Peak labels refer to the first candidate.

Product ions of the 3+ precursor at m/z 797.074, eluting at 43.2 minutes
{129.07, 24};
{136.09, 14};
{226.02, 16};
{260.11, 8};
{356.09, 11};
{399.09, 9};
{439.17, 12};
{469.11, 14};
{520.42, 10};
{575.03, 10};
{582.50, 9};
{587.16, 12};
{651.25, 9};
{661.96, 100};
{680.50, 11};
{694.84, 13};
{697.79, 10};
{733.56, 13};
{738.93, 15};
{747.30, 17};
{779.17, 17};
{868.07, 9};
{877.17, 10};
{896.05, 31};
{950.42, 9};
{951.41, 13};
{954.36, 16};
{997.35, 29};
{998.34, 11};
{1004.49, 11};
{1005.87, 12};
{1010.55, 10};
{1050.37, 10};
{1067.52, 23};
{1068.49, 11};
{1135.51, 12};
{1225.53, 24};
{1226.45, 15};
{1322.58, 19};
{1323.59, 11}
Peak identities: 136.09 immonium Y | 226.02 b2-H2O | 651.25 y5 | 661.96 y12++ | 747.30 b13++ | 896.05 y16++ | 951.41 y17-NH3++ or y17-H2O++ | 954.36 b8 | 997.35 y9 | 998.34 y9 13C | 1050.37 b9-NH3 | 1067.52 b9 | 1068.49 b9 13C | 1225.53 y11 | 1226.45 y11 13C | 1322.58 y12 | 1323.59 y12 13C
Leading candidate: KDVKQPEELPPMTSASEYAIR
ID confidence: 90%
Molecular formula: C104H169N27O35S
Calculated mass: 2388.1995 Da
Matched intensity: 57%
Bond coverage: 7 of 20
Residues whose order the peaks leave open: K1-Q5, P6-E8, P11-M12, S14-S16, E17-R21

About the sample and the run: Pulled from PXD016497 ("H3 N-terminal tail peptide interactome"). The sample analysed here came from Xenopus laevis. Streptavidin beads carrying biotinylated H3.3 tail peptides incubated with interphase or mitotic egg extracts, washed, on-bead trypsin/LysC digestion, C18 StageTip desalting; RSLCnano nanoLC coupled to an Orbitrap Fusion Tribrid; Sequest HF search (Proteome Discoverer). The sample: material: egg extract; extract: biotinylated H3.3 N-terminal tail peptide pull-down, streptavidin beads. The peptides result from digestion with trypsin. Precursors were fragmented using HCD. Fragment masses are of low resolution, good to about 0.5 m/z.